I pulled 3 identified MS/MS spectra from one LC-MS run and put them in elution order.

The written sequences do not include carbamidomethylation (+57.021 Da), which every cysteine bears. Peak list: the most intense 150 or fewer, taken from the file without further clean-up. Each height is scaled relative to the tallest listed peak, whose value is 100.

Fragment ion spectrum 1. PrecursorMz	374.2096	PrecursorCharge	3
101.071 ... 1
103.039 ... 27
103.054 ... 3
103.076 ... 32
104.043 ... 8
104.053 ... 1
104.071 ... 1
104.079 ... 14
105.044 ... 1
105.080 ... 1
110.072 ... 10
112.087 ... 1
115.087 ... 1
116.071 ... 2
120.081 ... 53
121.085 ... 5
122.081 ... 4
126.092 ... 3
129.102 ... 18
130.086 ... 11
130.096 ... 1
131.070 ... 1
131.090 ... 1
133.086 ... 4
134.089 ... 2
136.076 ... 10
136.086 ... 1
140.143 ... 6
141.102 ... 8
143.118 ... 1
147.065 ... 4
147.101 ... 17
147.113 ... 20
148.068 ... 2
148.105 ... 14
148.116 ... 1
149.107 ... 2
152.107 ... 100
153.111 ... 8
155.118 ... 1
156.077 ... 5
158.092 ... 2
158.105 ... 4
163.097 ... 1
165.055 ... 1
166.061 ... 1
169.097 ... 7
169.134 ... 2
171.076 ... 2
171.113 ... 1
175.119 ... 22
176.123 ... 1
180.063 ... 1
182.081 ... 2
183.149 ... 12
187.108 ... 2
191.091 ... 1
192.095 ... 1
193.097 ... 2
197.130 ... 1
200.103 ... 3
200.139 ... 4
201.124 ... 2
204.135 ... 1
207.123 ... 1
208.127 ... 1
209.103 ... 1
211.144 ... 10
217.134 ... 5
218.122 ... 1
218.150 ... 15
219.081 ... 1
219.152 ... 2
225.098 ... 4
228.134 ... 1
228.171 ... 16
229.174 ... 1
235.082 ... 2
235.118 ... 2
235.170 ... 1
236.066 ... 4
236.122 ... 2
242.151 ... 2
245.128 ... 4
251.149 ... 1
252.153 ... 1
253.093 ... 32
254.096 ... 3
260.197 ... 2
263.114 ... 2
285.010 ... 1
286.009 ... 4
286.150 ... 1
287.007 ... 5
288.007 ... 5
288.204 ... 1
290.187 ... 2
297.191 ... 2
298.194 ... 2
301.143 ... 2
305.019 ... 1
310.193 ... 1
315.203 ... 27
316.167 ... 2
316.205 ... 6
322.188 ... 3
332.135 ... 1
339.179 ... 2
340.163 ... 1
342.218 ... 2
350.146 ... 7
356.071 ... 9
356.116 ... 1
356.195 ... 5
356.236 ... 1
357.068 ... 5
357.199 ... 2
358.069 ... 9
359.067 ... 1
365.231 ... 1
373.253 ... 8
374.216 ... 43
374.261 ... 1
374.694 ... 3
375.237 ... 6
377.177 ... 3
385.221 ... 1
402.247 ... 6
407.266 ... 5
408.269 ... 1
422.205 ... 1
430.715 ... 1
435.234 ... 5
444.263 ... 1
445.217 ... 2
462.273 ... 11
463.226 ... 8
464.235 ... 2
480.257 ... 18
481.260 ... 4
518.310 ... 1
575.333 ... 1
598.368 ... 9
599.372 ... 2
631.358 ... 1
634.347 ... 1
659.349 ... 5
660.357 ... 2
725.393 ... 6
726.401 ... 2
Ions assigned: 120.081 -> imm. F; 253.093 -> b(2); 315.203 -> y(3); 147.113 -> y(1); 129.102 -> y(1)-H2O; 218.150 -> y(2); 130.086 -> y(1)-NH3; 462.273 -> y(4); 110.072 -> imm. H; 463.226 -> b(4); 350.146 -> b(3); 316.205 -> y(3) iso1; 659.349 -> b(5); 407.266 -> internal-PIK(cr); 435.234 -> a(4); 121.085 -> imm. F iso1; 158.105 -> y(3)^2; 225.098 -> a(2); 200.139 -> y(2)-H2O; 254.096 -> b(2) iso1; 297.191 -> y(3)-H2O; 660.357 -> b(5) iso1; 219.152 -> y(2) iso1; 445.217 -> b(4)-H2O; 316.167 -> internal-FPA; 235.082 -> b(2)-H2O; 201.124 -> y(2)-NH3; 332.135 -> b(3)-H2O; 444.263 -> y(4)-H2O; 408.269 -> internal-PIK(cr) iso1; 148.116 -> y(1) iso1; 131.090 -> y(1)-NH3 iso1; 631.358 -> a(5)
Peptide: DHPIK(cr)FPAK (high, 99%)
Formula: C54H81N13O13; Calculated mass: 1119.6077 Da; Precursor mass error: -0.6 ppm; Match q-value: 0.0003; Neutral mass: 1119.607 Da; Order not shown by the fragments: D1-H2

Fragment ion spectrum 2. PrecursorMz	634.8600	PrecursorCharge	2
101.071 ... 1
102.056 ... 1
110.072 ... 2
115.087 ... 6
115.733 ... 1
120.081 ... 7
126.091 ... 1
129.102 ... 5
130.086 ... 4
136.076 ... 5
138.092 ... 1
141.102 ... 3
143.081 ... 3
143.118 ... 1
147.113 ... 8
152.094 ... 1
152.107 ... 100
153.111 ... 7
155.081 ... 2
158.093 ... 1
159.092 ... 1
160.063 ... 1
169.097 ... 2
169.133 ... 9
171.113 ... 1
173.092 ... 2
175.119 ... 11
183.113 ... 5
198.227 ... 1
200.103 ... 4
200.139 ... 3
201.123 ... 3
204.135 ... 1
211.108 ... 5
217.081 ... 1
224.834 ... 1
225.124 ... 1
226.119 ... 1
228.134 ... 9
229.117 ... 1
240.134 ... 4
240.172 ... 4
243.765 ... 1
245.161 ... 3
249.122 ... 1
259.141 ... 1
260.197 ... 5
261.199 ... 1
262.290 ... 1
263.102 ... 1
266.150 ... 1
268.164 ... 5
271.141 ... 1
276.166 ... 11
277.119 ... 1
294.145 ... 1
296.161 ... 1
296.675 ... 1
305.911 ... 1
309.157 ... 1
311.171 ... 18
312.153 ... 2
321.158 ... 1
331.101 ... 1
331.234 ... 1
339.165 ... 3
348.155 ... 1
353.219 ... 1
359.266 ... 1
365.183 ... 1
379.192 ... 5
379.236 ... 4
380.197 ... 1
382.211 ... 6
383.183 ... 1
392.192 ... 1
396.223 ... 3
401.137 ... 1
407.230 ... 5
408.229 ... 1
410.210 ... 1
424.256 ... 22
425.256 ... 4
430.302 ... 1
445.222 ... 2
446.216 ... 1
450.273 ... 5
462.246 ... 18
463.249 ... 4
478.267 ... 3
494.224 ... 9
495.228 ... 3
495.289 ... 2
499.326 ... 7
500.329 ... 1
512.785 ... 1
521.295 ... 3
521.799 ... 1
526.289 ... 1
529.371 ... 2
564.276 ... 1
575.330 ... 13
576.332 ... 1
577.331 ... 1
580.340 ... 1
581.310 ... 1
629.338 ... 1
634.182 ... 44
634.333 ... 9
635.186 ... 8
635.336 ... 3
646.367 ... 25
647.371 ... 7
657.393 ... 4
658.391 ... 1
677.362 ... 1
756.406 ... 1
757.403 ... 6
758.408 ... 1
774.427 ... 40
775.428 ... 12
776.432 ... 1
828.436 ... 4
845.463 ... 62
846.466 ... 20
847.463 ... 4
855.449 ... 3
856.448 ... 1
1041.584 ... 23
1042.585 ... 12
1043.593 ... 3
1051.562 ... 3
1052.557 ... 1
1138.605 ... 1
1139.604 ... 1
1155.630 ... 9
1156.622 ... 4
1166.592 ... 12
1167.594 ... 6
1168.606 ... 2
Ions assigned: 845.463 -> y(7); 774.427 -> y(6); 646.367 -> y(5); 1041.584 -> y(8); 424.256 -> b(3); 846.466 -> y(7) iso1; 462.246 -> y(3); 311.171 -> internal-NK(cr); 575.330 -> y(4); 1042.585 -> y(8) iso1; 775.428 -> y(6) iso1; 175.119 -> y(1); 276.166 -> y(2); 228.134 -> b(2); 1155.630 -> y(9); 647.371 -> y(5) iso1; 757.403 -> y(6)-NH3; 382.211 -> internal-NK(cr)A; 407.230 -> b(3)-NH3; 268.164 -> internal-K(cr)A; 211.108 -> b(2)-NH3; 240.172 -> internal-K(cr)A-CO; 828.436 -> y(7)-NH3; 200.103 -> internal-AQ; 425.256 -> b(3) iso1; 847.463 -> y(7) iso2; 463.249 -> y(3) iso1; 200.139 -> a(2); 1043.593 -> y(8) iso2; 521.295 -> y(8)^2; 478.267 -> b(4)-NH3; 396.223 -> internal-K(cr)AQ; 445.222 -> y(3)-NH3; 495.289 -> b(4); 1138.605 -> y(9)-NH3; 576.332 -> y(4) iso1; 259.141 -> y(2)-NH3; 512.785 -> y(8)-NH3^2; 159.092 -> imm. W; 158.093 -> y(1)-NH3; 776.432 -> y(6) iso2; 677.362 -> b(6)-NH3; 758.408 -> y(6)-NH3 iso1; 521.799 -> y(8)^2 iso1; 271.141 -> internal-AQA; 1139.604 -> y(9)-NH3 iso1; 101.071 -> imm. Q; 577.331 -> y(4) iso2; 629.338 -> y(5)-NH3; 408.229 -> b(3)-NH3 iso1
Peptide: INK(cr)AQALWTR (high, 99%)
Formula: C58H93N17O15; Calculated mass: 1267.7037 Da; Precursor mass error: +1.4 ppm; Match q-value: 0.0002; Neutral mass: 1267.705 Da; Order not shown by the fragments: none

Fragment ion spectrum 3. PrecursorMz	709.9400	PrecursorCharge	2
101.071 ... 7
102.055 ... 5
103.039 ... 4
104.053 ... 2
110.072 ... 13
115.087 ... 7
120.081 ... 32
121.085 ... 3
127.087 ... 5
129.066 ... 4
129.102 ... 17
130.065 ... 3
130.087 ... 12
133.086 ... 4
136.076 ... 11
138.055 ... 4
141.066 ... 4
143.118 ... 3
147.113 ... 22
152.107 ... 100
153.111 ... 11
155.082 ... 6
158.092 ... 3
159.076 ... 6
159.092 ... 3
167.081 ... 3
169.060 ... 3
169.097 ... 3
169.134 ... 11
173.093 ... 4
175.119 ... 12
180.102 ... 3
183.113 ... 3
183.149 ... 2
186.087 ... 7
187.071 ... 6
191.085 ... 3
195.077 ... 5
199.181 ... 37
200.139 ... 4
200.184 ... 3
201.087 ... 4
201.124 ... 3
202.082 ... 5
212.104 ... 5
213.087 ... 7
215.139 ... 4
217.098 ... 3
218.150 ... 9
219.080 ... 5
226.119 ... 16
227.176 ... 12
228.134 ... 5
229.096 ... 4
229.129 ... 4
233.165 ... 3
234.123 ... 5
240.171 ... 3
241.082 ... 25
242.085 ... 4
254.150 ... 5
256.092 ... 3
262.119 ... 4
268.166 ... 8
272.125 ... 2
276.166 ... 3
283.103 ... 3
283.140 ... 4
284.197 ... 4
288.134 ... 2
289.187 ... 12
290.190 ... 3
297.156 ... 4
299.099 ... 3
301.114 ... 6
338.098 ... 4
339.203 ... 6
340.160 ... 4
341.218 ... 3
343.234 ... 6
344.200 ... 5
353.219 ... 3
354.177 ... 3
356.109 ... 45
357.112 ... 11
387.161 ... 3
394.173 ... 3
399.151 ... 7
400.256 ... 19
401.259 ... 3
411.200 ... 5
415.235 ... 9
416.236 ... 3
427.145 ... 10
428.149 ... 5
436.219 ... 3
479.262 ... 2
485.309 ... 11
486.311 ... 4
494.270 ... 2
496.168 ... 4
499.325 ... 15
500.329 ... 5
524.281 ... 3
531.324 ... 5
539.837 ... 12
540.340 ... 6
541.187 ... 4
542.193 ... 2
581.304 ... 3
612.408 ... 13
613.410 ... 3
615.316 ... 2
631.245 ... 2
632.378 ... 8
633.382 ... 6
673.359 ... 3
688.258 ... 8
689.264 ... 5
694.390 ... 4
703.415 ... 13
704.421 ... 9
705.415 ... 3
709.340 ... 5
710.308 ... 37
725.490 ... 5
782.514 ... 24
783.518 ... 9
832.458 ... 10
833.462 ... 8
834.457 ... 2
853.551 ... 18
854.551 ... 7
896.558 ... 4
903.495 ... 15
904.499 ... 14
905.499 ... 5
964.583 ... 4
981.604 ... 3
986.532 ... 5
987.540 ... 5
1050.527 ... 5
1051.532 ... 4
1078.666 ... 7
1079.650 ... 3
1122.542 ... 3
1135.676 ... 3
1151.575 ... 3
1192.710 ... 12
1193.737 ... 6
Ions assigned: 199.181 -> a(2); 782.514 -> y(7); 147.113 -> y(1); 400.256 -> y(3); 853.551 -> y(8); 129.102 -> y(1)-H2O; 499.325 -> y(4); 612.408 -> y(5); 227.176 -> b(2); 1192.710 -> y(12); 539.837 -> y(10)^2; 130.087 -> y(1)-NH3; 783.518 -> y(7) iso1; 101.071 -> imm. Q; 854.551 -> y(8) iso1; 1078.666 -> y(10); 540.340 -> y(10)^2 iso1; 343.234 -> y(2); 531.324 -> y(10)-NH3^2; 212.104 -> internal-GGP; 228.134 -> internal-LGG; 725.490 -> y(6); 500.329 -> y(4) iso1; 283.140 -> internal-GPQ; 284.197 -> b(3); 964.583 -> y(9)-NH3; 694.390 -> b(8); 297.156 -> internal-PQA; 340.160 -> internal-GGPQ; 354.177 -> internal-GPQA; 200.184 -> a(2) iso1; 401.259 -> y(3) iso1; 981.604 -> y(9); 613.410 -> y(5) iso1; 1135.676 -> y(11); 353.219 -> internal-VGK(cr); 341.218 -> b(4)
Peptide: LLGGPQAGIIVGK(cr)K (high, 99%)
Formula: C66H115N17O17; Calculated mass: 1417.8657 Da; Precursor mass error: -0.2 ppm; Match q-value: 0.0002; Neutral mass: 1417.865 Da; Order not shown by the fragments: none

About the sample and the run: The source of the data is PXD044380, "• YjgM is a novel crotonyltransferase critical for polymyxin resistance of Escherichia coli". In terms of species, the sample is from Escherichia coli. Protease used: trypsin. Data were collected with HCD fragmentation on Q Exactive.